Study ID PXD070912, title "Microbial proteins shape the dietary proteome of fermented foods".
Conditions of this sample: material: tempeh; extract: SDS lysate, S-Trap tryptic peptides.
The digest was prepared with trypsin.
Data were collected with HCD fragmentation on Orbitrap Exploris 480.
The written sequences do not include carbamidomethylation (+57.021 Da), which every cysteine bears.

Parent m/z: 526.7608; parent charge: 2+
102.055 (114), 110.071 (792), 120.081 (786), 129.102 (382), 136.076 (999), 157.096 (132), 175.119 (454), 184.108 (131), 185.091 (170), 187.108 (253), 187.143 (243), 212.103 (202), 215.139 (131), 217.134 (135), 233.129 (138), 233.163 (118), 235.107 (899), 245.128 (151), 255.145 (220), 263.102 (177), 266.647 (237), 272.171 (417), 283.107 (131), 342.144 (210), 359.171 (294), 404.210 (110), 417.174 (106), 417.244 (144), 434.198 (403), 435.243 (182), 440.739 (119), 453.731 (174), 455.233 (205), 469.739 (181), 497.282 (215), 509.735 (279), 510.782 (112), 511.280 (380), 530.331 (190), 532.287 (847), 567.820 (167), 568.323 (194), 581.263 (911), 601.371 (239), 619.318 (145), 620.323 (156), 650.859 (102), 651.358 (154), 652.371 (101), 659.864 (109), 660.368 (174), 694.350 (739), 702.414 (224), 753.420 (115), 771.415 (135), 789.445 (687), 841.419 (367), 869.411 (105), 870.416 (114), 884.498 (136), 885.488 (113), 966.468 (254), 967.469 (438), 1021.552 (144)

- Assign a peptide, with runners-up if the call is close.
  1. NPFLFGSN[Deamidated]R	highly likely

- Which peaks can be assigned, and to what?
  immonium F (120.08) | y1 (175.12) | a2 (184.11) | b2 (212.10) | b3-NH3 (342.14) | b3 (359.17) | y4-NH3 (417.17) | y4 (434.20) | y8^2 (469.74) | y5 (581.26) | b5 (619.32) | y6 (694.35) | y7 (841.42)

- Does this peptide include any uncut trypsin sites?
  Zero missed sites.

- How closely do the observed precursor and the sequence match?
  The calculated m/z comes out at 526.7616, for an error of -1.6 ppm.

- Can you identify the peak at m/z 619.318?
  Identity of m/z 619.318: b5 - the first 5 residues (NPFLF), charge 1+.